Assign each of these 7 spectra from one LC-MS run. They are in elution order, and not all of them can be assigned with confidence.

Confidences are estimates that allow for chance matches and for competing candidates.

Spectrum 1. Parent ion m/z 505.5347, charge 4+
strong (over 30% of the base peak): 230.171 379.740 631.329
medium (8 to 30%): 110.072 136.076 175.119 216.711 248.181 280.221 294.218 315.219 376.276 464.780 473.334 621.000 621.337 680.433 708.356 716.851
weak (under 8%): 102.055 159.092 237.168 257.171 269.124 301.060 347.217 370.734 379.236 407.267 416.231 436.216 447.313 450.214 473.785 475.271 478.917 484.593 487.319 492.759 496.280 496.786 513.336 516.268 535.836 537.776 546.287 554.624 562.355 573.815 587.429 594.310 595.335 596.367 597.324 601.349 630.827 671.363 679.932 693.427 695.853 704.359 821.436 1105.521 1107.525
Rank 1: [TMT6plex]-K[TMT6plex]PEDW[Dioxidation]DERPK[TMT6plex]
Confidence: high, 90%
Not ruled out: none close
Precursor error: +2.7 ppm; Bond coverage: 8 of 9; Source protein: Calnexin (Canx, P35565); Location: 284-293
Assigned peaks:
102.055	imm. E
159.092	imm. W
230.171	tag ion
237.168	y2²⁺
294.218	b1²⁺
315.219	y3²⁺
370.734	y4-H2O²⁺
376.276	y1
379.740	y4²⁺
407.267	b3²⁺
464.780	b4²⁺
473.334	y2
516.268	b8³⁺
537.776	y6-NH3²⁺
546.287	y6²⁺
573.815	b5²⁺
587.429	b1
631.329	b6²⁺
695.853	b7²⁺
716.851	y9²⁺

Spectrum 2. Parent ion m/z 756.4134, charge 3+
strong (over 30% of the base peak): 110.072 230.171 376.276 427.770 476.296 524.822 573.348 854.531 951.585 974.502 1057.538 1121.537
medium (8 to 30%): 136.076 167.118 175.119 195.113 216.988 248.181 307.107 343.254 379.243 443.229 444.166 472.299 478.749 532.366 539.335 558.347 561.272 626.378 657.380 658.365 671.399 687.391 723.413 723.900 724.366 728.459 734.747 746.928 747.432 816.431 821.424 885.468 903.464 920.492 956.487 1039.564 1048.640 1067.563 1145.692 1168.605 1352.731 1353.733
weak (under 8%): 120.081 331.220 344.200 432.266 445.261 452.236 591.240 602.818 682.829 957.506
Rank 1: [TMT6plex]-TNIEESAM[Oxidation]PPPPPQGVK[TMT6plex] via the M+1 peak
Confidence: very high, 99%
Not ruled out: none close
Bond coverage: 14 of 16; Source protein: RAD21 homolog (S. pombe) (Rad21, A0A8I6ANZ0); Location: 465-481
Assigned peaks:
167.118	int(PP-CO)
195.113	int(PP)
230.171	tag ion
331.220	b1
376.276	y1
379.243	y5²⁺
427.770	y6²⁺
445.261	b2
476.296	y7²⁺
524.822	y8²⁺
532.366	y3
558.347	b3
573.348	y9²⁺
687.391	b4
734.747	precursor-CH4SO³⁺
816.431	b5
854.531	y6
903.464	b6
951.585	y7
956.487	b7-H2O
974.502	b7
1048.640	y8
1057.538	b8-CH4SO
1121.537	b8
1145.692	y9

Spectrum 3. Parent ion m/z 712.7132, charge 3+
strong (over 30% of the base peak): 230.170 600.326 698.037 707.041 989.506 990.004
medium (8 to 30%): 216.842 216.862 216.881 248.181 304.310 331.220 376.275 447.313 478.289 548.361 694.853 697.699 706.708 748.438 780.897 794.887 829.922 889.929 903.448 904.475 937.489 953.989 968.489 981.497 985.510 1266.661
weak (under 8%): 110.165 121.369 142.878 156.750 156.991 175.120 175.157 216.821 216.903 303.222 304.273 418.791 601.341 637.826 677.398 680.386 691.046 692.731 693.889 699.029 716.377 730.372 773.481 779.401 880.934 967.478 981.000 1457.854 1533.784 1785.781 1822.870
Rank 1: no peptide assigned

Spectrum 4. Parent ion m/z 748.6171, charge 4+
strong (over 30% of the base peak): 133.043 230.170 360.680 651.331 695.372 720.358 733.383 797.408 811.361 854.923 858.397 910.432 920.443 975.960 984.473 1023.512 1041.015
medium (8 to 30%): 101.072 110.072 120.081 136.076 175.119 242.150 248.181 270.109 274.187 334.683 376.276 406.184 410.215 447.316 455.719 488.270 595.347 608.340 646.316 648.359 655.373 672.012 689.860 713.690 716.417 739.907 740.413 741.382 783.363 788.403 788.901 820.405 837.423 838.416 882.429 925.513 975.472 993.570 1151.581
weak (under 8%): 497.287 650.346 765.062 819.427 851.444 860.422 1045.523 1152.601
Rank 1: [TMT6plex]-NGSYC[Carbamidomethyl]VLQMDQSYK[TMT6plex]PDENEVR via the M+1 peak
Confidence: very high, 99%
Not ruled out: none close
Bond coverage: 14 of 20; Source protein: Bifunctional purine biosynthesis protein ATIC (Atic, O35567); Location: 359-379
Assigned peaks:
101.072	imm. Q
133.043	imm. C(cam)
136.076	imm. Y
175.119	y1
230.170	tag ion
242.150	int(LQ)
274.187	y2
488.270	b3
646.316	y5
651.331	b4
689.860	y9²⁺
733.383	y10²⁺
783.363	a5
788.403	y11-H2O²⁺
788.901	y11-NH3²⁺
797.408	y11²⁺
811.361	b5
854.923	y12²⁺
858.397	y7
910.432	b6
920.443	y13²⁺
975.472	y14-H2O²⁺
975.960	y14-NH3²⁺
984.473	y14²⁺
1023.512	b7
1041.015	y15²⁺
1151.581	b8

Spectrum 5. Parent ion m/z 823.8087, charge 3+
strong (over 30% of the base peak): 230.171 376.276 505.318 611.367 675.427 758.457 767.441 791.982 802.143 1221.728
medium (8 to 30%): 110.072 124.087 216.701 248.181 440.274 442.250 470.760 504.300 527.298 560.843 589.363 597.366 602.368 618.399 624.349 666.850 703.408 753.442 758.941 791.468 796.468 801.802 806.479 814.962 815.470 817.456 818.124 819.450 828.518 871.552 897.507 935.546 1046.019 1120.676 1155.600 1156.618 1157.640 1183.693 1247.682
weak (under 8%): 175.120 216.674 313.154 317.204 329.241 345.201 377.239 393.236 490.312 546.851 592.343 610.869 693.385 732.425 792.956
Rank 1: [TMT6plex]-YK[TMT6plex]EQLTPSQLM[Oxidation]GLEK[TMT6plex] via the M+1 peak
Confidence: very high, 99%
Not ruled out: none close
Bond coverage: 11 of 14; Source protein: Transcription factor A, mitochondrial (Tfam, Q91ZW1); Location: 116-130
Assigned peaks:
230.171	tag ion
313.154	int(PSQ)
376.276	y1
393.236	b1
440.274	b3²⁺
504.300	b4²⁺
505.318	y2
560.843	b5²⁺
602.368	b6-H2O²⁺
611.367	b6²⁺
618.399	y3
624.349	y9²⁺
675.427	y4
703.408	b8²⁺
758.457	y5-CH4SO
767.441	b9²⁺
802.143	precursor-CH4SO³⁺
815.470	b10-NH3²⁺
871.552	y6-CH4SO
897.507	b11²⁺
935.546	y6
1120.676	b5
1183.693	y9-CH4SO
1221.728	b6
1247.682	y9

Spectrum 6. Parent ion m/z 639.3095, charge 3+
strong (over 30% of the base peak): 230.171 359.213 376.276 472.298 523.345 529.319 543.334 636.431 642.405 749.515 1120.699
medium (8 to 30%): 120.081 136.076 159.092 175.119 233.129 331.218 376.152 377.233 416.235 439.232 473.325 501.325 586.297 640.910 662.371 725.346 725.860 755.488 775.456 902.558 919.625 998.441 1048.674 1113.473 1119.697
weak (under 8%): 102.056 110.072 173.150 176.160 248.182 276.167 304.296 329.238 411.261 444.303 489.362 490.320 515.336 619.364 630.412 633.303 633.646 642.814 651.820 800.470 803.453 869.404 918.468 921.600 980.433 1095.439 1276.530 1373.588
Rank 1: [TMT6plex]-ELAPYDEN[Ammonia-loss]WFYTR
Confidence: moderate, 70%
Not ruled out: anything else - very low, 30%
Assigned peaks:
102.056	imm. E
120.081	imm. F
136.076	imm. Y
159.092	imm. W
175.119	y1
230.171	tag ion
276.167	y2
331.218	a1
359.213	b1
376.152	int(PYD)
439.232	y3
444.303	a2
472.298	b2
515.336	a3
543.334	b3
586.297	y4
633.303	precursor-H2O³⁺
775.456	a5
803.453	b5
869.404	y6
980.433	y7-H2O
998.441	y7
1113.473	y8
1276.530	y9
1373.588	y10

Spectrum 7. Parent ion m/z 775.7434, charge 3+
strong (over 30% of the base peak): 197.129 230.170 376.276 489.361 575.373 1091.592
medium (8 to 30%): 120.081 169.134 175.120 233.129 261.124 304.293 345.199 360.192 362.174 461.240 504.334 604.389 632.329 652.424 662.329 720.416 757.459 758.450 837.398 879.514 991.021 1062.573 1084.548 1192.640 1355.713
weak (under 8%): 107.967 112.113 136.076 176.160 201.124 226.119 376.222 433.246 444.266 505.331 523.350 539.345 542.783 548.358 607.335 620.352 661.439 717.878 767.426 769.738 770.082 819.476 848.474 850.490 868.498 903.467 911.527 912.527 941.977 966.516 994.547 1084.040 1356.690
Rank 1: [TMT6plex]-DVYIVQDLMETDLYK[TMT6plex] + a sodium ion in place of a proton (+21.982 Da) (site open)
Confidence: high, 90%
Not ruled out: none close
Assigned peaks:
136.076	imm. Y
230.170	tag ion
345.199	b1
376.222	int(VYI)
376.276	y1
444.266	b2
539.345	y2
607.335	b3
652.424	y3
720.416	b4
769.738	precursor-H2O³⁺
819.476	b5
850.490	y5-H2O
868.498	y5
991.021	y14²⁺
1084.548	b7

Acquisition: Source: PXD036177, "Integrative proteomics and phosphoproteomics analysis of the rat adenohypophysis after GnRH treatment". Species: Rattus norvegicus. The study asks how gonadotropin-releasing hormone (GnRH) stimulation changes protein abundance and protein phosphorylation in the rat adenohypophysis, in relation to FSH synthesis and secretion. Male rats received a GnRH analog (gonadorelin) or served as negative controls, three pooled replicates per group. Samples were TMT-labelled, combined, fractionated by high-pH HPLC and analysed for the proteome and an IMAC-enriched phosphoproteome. Protein digestion was performed with trypsin. MS instrument: Q Exactive HF | fragmentation: HCD.